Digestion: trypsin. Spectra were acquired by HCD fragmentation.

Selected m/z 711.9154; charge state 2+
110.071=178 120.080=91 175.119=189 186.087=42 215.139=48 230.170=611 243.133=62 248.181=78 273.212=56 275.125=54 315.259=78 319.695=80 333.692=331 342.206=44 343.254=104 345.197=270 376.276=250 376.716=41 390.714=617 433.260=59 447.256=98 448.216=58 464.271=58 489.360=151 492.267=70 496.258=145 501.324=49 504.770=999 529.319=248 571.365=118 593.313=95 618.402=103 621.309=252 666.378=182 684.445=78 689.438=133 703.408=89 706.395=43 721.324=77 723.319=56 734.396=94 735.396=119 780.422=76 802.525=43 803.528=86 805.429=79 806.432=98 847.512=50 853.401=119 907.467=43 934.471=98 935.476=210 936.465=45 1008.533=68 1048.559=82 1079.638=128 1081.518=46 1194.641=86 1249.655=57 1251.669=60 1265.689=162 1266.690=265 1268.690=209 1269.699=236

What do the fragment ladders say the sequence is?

The precursor appears at m/z 711.9154 with charge 2+; its neutral mass is 1421.816 Da.

From a start of water plus a proton (19.018), the y ions read from the C-terminal end:
y1 376.276: +357.258 = K(+229.16)
y2 489.360: +113.084 = L/I
y3 618.402: +129.042 = E
y4 689.438: +71.036 = A
y5 802.525: +113.087 = L/I
Gap from the last y ion to MH+: 620.30 = a gap, not read here

We read the b series from the N-terminus, starting from a proton (1.007):
b1 345.197: +344.190 = D with the terminal +229.16
b2 492.267: +147.070 = F
b3 621.309: +129.042 = E
b4 734.396: +113.087 = L/I
b5 805.429: +71.033 = A
b6 934.471: +129.042 = E
Gap between the last b ion and the whole peptide (MH+, less water): 470.34 = a gap consistent with K(+229.16) + L/I

The matching peptide is (tmt)-DFEIAELK(tmt); 1421.817 Da is its calculated mass. The ladders do not distinguish L from I.

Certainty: 99%
Ions assigned:
m/z 120.080: F immonium
m/z 230.170: tag ion
m/z 345.197: b(1)
m/z 376.276: y(1)
m/z 464.271: a(2)
m/z 489.360: y(2)
m/z 492.267: b(2)
m/z 593.313: a(3)
m/z 618.402: y(3)
m/z 621.309: b(3)
m/z 689.438: y(4)
m/z 703.408: parent-NH3^2+
m/z 706.395: a(4)
m/z 734.396: b(4)
m/z 802.525: y(5)
m/z 805.429: b(5)
m/z 934.471: b(6)